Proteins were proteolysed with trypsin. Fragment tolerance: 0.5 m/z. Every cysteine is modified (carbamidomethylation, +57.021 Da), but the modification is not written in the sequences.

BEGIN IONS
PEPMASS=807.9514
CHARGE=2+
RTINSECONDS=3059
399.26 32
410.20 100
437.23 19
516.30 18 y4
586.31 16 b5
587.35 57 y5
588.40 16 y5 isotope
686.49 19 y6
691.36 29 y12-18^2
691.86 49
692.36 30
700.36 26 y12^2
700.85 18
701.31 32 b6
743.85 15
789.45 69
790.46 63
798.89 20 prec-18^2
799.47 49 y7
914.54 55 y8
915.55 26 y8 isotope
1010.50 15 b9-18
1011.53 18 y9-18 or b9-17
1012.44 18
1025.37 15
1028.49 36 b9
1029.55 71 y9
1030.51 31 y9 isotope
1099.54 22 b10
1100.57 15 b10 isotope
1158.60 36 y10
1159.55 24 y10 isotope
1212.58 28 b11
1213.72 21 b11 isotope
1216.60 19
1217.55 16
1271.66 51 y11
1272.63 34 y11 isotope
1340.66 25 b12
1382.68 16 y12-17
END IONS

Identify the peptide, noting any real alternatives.
SKQLEDDLVALQKK (confidence 0.99)

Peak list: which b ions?
b5, b6, b9, b10, b11 and b12.

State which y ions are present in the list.
y4, y5, y6, y7, y8, y9, y10, y11 and y12.